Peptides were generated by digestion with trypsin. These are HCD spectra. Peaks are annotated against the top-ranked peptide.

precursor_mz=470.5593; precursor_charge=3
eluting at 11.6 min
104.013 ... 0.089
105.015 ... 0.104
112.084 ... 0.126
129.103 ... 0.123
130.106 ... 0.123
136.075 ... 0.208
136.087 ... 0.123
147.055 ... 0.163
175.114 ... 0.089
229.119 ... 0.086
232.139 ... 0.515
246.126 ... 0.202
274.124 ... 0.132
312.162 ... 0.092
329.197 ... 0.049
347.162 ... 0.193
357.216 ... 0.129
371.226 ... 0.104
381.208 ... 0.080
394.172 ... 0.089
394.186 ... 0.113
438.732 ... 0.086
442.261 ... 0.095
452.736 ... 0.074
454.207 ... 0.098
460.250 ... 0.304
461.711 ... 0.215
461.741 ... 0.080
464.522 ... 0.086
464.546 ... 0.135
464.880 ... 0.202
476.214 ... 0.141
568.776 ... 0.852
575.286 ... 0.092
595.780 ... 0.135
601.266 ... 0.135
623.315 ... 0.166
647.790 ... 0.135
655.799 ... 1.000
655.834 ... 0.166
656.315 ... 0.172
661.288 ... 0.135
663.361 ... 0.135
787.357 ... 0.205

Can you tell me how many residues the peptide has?
It contains 11 residues.

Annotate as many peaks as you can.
[(232.139, "y2"), (347.162, "y3"), (460.250, "y4"), (623.315, "y5"), (312.162, "y5(2+)"), (568.776, "y9(2+)"), (655.799, "y10(2+)"), (274.124, "b2"), (787.357, "b6"), (394.186, "b6(2+)"), (246.126, "a2"), (464.546, "precursor-H2O(3+)"), (464.880, "precursor-NH3(3+)"), (229.119, "internal LD"), (136.075, "immonium Y")]

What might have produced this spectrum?
VC[Propionamide]NRNEYLDGR (prob. 0.90)

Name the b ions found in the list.
b2 and b6.

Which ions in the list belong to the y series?
y2, y3, y4, y5, y9 and y10.

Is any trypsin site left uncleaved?
Missed after R4; count 1.